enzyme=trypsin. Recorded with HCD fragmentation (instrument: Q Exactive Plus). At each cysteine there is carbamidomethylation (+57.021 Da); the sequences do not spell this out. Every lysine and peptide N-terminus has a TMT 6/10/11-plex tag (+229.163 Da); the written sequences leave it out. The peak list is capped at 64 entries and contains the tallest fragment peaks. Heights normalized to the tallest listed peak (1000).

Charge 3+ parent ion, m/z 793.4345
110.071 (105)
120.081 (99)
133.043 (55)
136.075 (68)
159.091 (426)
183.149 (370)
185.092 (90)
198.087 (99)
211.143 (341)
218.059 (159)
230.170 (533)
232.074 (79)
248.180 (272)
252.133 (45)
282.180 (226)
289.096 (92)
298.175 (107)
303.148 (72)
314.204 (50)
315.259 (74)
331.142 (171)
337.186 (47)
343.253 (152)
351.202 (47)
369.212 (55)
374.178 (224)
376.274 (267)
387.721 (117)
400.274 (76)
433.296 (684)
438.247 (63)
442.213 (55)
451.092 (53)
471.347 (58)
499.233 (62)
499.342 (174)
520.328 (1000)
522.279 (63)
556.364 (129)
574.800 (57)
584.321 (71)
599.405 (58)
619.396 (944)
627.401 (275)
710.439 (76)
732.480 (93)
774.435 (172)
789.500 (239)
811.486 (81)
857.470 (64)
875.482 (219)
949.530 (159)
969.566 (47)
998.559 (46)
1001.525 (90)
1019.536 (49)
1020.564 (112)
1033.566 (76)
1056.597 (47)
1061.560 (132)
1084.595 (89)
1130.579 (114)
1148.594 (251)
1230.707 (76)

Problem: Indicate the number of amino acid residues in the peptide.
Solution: It contains 19 residues.

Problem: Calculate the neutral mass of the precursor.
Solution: 2377.282 Da = 3 × (m/z − 1.00728).

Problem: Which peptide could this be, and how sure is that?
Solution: {"IGVGAM(ox)TWSPLACGIVSGK": "near certain"}

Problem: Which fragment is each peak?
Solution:
  376.274 y1
  433.296 y2
  520.328 y3
  619.396 y4
  732.480 y5
  789.500 y6
  949.530 y7
  1020.564 y8
  1230.707 y10
  343.253 b1
  400.274 b2
  499.342 b3
  556.364 b4
  627.401 b5
  774.435 b6
  875.482 b7
  1061.560 b8
  1148.594 b9
  710.439 b6-CH4SO
  811.486 b7-CH4SO
  857.470 b7-H2O
  1084.595 b9-CH4SO
  1130.579 b9-H2O
  315.259 a1
  471.347 a3
  599.405 a5
  1033.566 a8
  183.149 int. PL-CO
  185.092 int. SP
  211.143 int. PL
  218.059 int. CG
  232.074 int. AC
  282.180 int. PLA
  289.096 int. ACG
  298.175 int. SPL
  331.142 int. CGI
  369.212 int. SPLA
  442.213 int. PLAC
  499.233 int. PLACG
  133.043 immonium C(cam)
  159.091 immonium W
  230.170 cleaved tag

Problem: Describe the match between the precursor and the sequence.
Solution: The m/z should be 793.4374 in theory, so the error is -3.6 ppm.